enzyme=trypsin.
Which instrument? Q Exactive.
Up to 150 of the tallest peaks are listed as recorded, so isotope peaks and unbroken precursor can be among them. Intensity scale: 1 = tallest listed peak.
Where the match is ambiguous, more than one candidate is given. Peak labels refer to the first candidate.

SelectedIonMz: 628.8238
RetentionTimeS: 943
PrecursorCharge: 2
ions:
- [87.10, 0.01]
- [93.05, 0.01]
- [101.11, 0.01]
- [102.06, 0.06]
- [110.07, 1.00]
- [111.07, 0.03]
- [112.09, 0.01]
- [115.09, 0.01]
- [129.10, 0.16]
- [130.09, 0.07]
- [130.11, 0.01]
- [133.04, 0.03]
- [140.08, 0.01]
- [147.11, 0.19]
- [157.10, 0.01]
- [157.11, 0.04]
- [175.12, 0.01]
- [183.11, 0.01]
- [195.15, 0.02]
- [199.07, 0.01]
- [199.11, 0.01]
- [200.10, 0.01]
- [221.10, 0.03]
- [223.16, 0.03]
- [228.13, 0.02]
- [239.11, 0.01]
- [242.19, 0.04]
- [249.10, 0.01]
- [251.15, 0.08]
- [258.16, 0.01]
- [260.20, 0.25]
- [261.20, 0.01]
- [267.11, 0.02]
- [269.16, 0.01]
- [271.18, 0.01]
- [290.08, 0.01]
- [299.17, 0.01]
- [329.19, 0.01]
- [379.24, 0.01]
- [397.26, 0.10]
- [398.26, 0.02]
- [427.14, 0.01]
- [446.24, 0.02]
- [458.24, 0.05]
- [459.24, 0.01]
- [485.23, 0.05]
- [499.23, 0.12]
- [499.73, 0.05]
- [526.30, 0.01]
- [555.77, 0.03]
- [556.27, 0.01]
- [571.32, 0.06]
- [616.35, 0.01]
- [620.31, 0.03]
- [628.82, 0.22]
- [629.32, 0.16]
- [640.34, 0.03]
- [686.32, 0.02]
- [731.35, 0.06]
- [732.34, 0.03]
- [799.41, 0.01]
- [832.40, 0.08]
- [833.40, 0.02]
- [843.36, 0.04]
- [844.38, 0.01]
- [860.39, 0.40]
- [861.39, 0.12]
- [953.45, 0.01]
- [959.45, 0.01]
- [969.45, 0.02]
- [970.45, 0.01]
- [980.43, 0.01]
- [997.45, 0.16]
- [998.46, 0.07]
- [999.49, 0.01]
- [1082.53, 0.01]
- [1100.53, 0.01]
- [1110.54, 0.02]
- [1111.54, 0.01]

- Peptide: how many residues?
  The peptide has 10 residues.

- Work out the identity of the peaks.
  101.11 = immonium K, 102.06 = immonium E, 110.07 = immonium H, 111.07 = immonium H isotope, 112.09 = immonium R-NH3, 129.10 = y1-H2O, 130.09 = y1-NH3, 130.11 = y1-H2O isotope, 133.04 = immonium C(cam), 147.11 = y1, 223.16 = internal HL-CO, 239.11 = internal EH-CO, 242.19 = y2-H2O, 249.10 = internal EH-H2O, 251.15 = internal HL, 258.16 = b2, 260.20 = y2, 261.20 = y2 isotope, 267.11 = internal EH, 290.08 = internal C(cam)E, 329.19 = b3, 379.24 = y3-H2O, 397.26 = y3, 398.26 = y3 isotope, 427.14 = internal C(cam)EH, 458.24 = b4, 459.24 = b4 isotope, 499.23 = b8 2+, 499.73 = b8 2+ isotope, 526.30 = y4, 555.77 = b9 2+, 556.27 = b9 2+ isotope, 571.32 = b5, 620.31 = precursor-NH3 2+, 628.82 = precursor 2+, 629.32 = precursor 2+ isotope, 686.32 = y5, 731.35 = b6, 799.41 = y6, 832.40 = a7, 833.40 = a7 isotope, 843.36 = b7-NH3, 860.39 = b7, 861.39 = b7 isotope, 969.45 = a8, 970.45 = a8 isotope, 980.43 = b8-NH3, 997.45 = b8, 998.46 = b8 isotope, 999.49 = y8, 1082.53 = y9-H2O, 1100.53 = y9, 1110.54 = b9, 1111.54 = b9 isotope

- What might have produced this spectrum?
  RTAEIC(cam)EHLK (confidence 0.99)